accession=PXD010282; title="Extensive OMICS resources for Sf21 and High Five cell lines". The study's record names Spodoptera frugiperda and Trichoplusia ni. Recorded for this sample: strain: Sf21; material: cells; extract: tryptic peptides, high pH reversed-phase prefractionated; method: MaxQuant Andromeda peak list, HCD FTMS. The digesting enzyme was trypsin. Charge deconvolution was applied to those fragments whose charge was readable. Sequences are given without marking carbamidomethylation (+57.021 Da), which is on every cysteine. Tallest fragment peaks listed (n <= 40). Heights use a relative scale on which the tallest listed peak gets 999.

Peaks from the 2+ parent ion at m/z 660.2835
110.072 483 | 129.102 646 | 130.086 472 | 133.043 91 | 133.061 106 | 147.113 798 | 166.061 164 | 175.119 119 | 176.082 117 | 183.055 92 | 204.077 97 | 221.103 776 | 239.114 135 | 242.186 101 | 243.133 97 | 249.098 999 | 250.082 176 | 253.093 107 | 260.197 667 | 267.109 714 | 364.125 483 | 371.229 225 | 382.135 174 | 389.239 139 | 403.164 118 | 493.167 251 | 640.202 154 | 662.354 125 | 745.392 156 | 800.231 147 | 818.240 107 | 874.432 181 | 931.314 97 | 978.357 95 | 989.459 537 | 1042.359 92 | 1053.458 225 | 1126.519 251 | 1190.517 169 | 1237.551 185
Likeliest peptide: EHDEM[Oxidation]CLELK
Confidence in the match: very strong
Alternative assignments: nothing close
Elemental formula: C53H86N14O21S2 | Error: -0.7 ppm | Share of listed intensity explained: 81% | Bonds covered: 8 of 9
Fragment annotation: b(2)-H2O = 249.098 | y(1) = 147.113 | b(2) = 267.109 | y(2) = 260.197 | y(1)-H2O = 129.102 | y(8)-CH4SO = 989.459 | b(3)-H2O = 364.125 | imm(H) = 110.072 | y(1)-NH3 = 130.086 | y(9)-CH4SO = 1126.519 | b(4)-H2O = 493.167 | y(8) = 1053.458 | y(3)-H2O = 371.229 | y(7)-CH4SO = 874.432 | b(3) = 382.135 | y(9) = 1190.517 | y(6)-CH4SO = 745.392 | b(5)-H2O = 640.202 | b(6)-H2O = 800.231 | y(3) = 389.239 | a(2) = 239.114 | y(5) = 662.354 | internal CLE = 403.164 | b(6) = 818.240 | internal HD = 253.093 | y(2)-H2O = 242.186 | internal LE = 243.133 | b(8)-H2O = 1042.359 | imm(C(cam)) = 133.043